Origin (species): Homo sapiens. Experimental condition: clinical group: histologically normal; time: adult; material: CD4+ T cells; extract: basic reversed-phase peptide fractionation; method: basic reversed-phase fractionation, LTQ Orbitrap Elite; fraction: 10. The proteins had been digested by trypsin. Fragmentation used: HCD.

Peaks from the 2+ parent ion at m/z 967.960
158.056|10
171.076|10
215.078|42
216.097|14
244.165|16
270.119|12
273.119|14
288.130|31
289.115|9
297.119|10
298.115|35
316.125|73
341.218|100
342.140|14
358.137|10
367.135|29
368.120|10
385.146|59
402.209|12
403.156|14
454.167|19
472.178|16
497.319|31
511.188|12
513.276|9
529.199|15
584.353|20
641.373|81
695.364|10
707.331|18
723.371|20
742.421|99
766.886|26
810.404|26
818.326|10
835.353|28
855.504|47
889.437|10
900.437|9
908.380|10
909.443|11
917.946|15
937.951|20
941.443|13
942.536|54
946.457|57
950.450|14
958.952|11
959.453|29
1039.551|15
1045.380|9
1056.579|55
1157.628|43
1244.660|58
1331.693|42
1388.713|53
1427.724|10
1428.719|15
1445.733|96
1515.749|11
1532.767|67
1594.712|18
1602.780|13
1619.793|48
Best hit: (carb)-GGGTSSGGSSTNSLTGSRPPK, probability 99%
Modified residues: carbamylation on the N-terminus
Elemental formula: C75H127N27O33
Theoretical neutral mass: 1933.9090 Da
Matched intensity: 81%
Species: Homo sapiens
Neutral mass: 1933.905 Da
Fragment matches: 158.056 -> b2, 215.078 -> b3, 216.097 -> int. TN, 244.165 -> y2, 288.130 -> a4, 289.115 -> int. SSGG, 298.115 -> b4-H2O, 316.125 -> b4, 341.218 -> y3, 385.146 -> b5-H2O, 402.209 -> int. TGSR, 403.156 -> b5, 472.178 -> b6-H2O, 497.319 -> y4, 529.199 -> b7-H2O, 584.353 -> y5, 641.373 -> y6, 723.371 -> y15 2+, 742.421 -> y7, 766.886 -> y16 2+, 810.404 -> y17 2+, 855.504 -> y8, 889.437 -> y19 2+, 909.443 -> y20-NH3 2+, 917.946 -> y20 2+, 942.536 -> y9, 958.952 -> parent-H2O 2+, 959.453 -> parent-NH3 2+, 1039.551 -> y10-NH3, 1056.579 -> y10, 1157.628 -> y11, 1244.660 -> y12, 1331.693 -> y13, 1388.713 -> y14, 1427.724 -> y15-H2O, 1428.719 -> y15-NH3, 1445.733 -> y15, 1515.749 -> y16-NH3, 1532.767 -> y16, 1594.712 -> b18, 1602.780 -> y17-NH3, 1619.793 -> y17